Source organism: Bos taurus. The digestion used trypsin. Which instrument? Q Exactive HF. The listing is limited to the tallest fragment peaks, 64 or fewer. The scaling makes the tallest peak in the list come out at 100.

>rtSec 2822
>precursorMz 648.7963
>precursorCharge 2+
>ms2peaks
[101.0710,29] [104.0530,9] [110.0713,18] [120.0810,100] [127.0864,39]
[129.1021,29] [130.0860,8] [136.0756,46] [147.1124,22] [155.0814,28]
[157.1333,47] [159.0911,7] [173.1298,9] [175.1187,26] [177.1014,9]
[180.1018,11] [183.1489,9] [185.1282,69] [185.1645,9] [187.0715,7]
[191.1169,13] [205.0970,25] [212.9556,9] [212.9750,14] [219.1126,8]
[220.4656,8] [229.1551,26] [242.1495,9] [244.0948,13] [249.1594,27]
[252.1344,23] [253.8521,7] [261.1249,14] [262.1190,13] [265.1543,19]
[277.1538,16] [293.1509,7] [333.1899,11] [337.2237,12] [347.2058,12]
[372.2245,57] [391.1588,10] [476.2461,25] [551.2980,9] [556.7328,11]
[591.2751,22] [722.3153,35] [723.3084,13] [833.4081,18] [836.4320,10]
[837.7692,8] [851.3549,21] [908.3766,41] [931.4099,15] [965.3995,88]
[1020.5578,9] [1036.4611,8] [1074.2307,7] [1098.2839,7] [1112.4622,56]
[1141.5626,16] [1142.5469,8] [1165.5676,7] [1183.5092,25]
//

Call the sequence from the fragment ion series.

Precursor record: m/z 648.7963 | charge 2+ | neutral mass 1295.578 Da.

y series, C-terminal residue first, counted from water plus a proton (19.018):
y1 175.1187: +156.1009 = R
y3 347.2058: +172.0871 = a mass that would fit A + T
y4 476.2461: +129.0403 = E
y5 591.2751: +115.0290 = D
y6 722.3153: +131.0402 = M
y7 851.3549: +129.0396 = E
y8 908.3766: +57.0217 = G
y9 965.3995: +57.0229 = G
y10 1112.4622: +147.0627 = F
y11 1183.5092: +71.0470 = A
From the final y ion to the whole peptide (MH+): 113.08 = L/I

Together the steps give LAFGGEMDE{172.0871}R, with each open stretch written as its mass. Leu and Ile weigh the same, so both are written L.

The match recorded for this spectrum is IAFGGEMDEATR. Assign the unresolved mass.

AT accounts for the 172.0871 gap (calc. 172.085).
Its calculated mass is 1295.582 Da, and the precursor gives 1295.578.

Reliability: 0.99
Assignments:
  104.0530 imm. M
  120.0810 imm. F
  157.1333 a2
  175.1187 y1
  177.1014 internal FG-CO
  185.1282 b2
  187.0715 internal GE
  191.1169 internal AF-CO
  205.0970 internal FG
  219.1126 internal AF
  244.0948 internal GGE
  262.1190 internal FGG
  347.2058 y3
  391.1588 internal FGGE
  476.2461 y4
  556.7328 y10++
  591.2751 y5
  722.3153 y6
  851.3549 y7
  908.3766 y8
  965.3995 y9
  1112.4622 y10
  1183.5092 y11
Likely co-fragmented peptide: GPPLWEEDPGAK (2+, m/z 648.32): y1 147.1124, b2 155.0814, b3 252.1344, y4 372.2245, b5 551.2980, y8 931.4099